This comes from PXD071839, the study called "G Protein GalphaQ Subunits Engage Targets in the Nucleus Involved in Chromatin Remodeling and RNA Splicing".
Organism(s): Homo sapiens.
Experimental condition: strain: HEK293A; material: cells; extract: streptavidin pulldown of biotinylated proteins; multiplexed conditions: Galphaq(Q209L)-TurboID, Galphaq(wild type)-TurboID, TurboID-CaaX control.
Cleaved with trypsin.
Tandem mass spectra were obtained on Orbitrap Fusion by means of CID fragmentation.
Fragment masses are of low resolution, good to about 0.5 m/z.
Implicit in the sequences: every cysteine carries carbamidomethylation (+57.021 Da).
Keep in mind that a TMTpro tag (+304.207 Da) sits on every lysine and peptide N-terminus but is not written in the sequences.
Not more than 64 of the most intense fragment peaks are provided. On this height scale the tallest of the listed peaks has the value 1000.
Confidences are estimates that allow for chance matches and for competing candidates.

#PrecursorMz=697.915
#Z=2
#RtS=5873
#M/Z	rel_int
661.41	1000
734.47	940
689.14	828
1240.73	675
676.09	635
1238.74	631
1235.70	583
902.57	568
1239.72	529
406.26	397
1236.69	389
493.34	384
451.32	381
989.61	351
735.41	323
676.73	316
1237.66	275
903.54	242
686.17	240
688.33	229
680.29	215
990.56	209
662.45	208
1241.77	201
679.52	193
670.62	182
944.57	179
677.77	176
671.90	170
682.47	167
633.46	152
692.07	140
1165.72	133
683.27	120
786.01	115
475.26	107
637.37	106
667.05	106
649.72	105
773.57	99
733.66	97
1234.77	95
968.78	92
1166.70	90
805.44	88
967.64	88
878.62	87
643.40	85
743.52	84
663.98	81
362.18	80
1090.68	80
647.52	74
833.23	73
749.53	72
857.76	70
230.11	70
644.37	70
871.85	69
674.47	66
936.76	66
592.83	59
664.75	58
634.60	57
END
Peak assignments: 451.32 = y1, 637.37 = y2, 734.47 = y3, 805.44 = y4, 902.57 = y5, 989.61 = y6, 406.26 = b1, 493.34 = b2, 661.41 = b4, 944.57 = b6, 475.26 = b2-H2O, 643.40 = b4-H2O, 689.14 = parent-H2O^2, 662.45 = b4 iso1, 735.41 = y3 iso1, 903.54 = y5 iso1, 990.56 = y6 iso1
Top candidate: TSPAPWK (99%)
PTMs: only the fixed ones
Formula: C53[13C]14H105N11[15N]4O16
Calculated monoisotopic mass: 1393.8215 Da
Bond coverage: 6 of 6
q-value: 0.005
Protein's organism: Homo sapiens
Order not shown by the fragments: none